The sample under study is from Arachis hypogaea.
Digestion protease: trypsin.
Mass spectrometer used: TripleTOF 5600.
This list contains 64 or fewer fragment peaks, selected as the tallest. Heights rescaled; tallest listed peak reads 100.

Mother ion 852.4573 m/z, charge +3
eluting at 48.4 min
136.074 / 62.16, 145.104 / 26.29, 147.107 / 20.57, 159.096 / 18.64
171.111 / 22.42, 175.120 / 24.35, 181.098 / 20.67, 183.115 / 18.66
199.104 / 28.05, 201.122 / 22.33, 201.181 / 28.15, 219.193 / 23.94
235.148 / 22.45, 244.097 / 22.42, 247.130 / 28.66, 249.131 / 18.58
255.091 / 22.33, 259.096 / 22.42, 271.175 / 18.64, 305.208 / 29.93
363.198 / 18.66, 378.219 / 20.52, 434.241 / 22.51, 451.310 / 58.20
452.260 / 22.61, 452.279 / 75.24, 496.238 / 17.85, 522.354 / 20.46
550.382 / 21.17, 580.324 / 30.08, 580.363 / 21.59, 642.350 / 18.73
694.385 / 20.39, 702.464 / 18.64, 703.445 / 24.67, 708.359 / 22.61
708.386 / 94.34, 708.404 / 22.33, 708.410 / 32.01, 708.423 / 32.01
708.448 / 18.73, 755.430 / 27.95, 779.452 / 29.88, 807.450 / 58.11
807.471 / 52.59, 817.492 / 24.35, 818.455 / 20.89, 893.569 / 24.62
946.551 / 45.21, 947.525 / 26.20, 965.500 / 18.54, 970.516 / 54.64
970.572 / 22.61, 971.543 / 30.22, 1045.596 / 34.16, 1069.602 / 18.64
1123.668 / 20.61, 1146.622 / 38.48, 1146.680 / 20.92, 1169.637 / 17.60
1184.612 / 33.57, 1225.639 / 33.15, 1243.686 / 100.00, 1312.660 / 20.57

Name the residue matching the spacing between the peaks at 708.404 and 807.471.
Difference 99.067, in line with valine (V) (residue mass 99.068).

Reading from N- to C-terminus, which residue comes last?
Arginine [R].

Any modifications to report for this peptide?
Yes. Reportable: an iTRAQ 8-plex tag on the N-terminus.

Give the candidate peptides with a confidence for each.
(+304.21)-FQQVYVDQPTVEDTISILR
Estimated probability: 99%
Alternative assignments: none found

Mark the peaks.
mz,ion
175.120,y1
702.464,y6
817.492,y7
1045.596,y9
1146.622,y10
1243.686,y11
452.279,b1
708.404,b3
807.471,b4
970.516,b5
1069.602,b6
1184.612,b7
1312.660,b8
271.175,y2-NH3
136.074,immonium Y

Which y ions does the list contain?
y1, y6, y7, y9, y10 and y11.